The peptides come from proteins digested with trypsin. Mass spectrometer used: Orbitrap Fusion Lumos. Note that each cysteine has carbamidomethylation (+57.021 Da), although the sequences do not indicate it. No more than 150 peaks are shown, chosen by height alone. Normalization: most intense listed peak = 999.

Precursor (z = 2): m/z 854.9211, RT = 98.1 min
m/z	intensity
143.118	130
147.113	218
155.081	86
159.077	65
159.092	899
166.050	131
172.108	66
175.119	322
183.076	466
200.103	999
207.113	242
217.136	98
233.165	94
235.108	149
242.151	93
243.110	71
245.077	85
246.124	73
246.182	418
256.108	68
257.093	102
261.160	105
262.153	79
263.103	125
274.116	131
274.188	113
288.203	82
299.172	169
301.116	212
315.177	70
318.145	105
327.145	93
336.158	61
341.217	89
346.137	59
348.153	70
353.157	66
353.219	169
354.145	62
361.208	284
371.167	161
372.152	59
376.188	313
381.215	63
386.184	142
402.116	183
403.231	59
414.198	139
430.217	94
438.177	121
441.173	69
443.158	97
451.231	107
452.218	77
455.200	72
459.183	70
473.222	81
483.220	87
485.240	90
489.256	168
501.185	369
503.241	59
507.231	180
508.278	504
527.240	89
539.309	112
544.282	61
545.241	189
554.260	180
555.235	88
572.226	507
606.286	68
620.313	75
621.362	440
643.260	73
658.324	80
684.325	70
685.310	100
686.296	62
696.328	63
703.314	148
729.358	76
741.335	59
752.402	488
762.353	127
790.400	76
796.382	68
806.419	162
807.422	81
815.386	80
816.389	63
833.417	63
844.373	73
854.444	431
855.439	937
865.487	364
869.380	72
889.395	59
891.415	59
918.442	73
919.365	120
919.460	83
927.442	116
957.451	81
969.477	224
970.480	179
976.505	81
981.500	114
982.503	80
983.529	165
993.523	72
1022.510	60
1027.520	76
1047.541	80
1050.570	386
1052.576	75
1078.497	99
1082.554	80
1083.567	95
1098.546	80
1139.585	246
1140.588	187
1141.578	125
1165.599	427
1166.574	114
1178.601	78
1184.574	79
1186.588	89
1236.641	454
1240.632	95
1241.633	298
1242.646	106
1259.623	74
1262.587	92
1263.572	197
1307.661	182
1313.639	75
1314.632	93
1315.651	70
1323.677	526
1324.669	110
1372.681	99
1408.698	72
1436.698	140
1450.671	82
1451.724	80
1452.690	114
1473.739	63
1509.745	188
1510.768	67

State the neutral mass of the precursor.
M = (m/z − 1.00728) × 2 = 1707.828 Da.

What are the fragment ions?
mz,ion
200.103,b2
159.092,immonium W
1323.677,y12
508.278,y4
752.402,y6
183.076,b2-NH3
1236.641,y11
621.362,y5
1165.599,y10
246.182,y2
1050.570,y9
865.487,y7
376.188,int(LFD)
361.208,y3
147.113,y1
301.116,int(DGQ)
1509.745,y13
507.231,int(MLFD)
299.172,int(GQL)
235.108,int(FD-CO)
386.184,b3
414.198,int(DGQL)
263.103,int(FD)
1324.669,y12 13C
261.160,int(LF)
233.165,int(LF-CO)
430.217,int(GQLM)
242.151,int(QL)
976.505,y8-NH3
473.222,b4
957.451,b9
844.373,b8
455.200,b4-H2O
172.108,a2
159.077,int(SA)
372.152,int(ADGQ)

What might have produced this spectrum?
AQWSADGQLMLFDVK (very high, 99%)

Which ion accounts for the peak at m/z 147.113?
That's y1 at m/z 147.113, in other words the last residue (K), charge 1+.

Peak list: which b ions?
b2, b3, b4, b8 and b9.